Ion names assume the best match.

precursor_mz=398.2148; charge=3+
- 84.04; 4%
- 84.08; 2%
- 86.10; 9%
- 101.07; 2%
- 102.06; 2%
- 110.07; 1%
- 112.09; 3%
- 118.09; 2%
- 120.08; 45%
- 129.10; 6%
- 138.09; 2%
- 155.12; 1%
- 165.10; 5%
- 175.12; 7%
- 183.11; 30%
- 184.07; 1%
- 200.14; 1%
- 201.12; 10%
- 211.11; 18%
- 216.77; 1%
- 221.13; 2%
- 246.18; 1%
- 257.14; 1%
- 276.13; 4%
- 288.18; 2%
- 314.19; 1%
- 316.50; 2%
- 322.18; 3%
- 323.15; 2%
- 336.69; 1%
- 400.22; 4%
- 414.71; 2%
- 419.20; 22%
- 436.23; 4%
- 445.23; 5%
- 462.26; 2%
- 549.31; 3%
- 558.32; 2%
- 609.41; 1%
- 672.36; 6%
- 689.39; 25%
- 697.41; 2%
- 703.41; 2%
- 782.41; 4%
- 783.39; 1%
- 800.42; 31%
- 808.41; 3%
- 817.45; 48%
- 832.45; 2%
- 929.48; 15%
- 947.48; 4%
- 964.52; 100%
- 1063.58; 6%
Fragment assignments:
- 175.12: y1
- 462.26: y3
- 288.18: y4^2
- 689.39: y5
- 817.45: y6
- 964.52: y7
- 322.18: y7^3
- 1063.58: y8
- 314.19: y2-NH3
- 445.23: y3-NH3
- 558.32: y4-NH3
- 672.36: y5-NH3
- 336.69: y5-NH3^2
- 800.42: y6-NH3
- 947.48: y7-NH3
- 102.06: a1
- 201.12: a2
- 276.13: internal FQ
- 84.04: imm. E-H2O
- 86.10: imm. L/I
- 101.07: imm. Q
- 112.09: imm. R-NH3
- 120.08: imm. F
Interpretation: EVFQNIMRR (confidence 0.99)
Calculated monoisotopic mass: 1191.6183 Da | Precursor mass error: +3.6 ppm | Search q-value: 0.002 | Taxon: Homo sapiens | Order not fixed by the main ion series: M7-R8

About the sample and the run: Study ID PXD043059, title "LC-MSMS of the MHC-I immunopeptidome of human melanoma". The sample material stems from Homo sapiens. Experimental condition: extract: MHC class I immunoprecipitated peptides. These are peptides measured without any protease digest. Data were collected on orbitrap.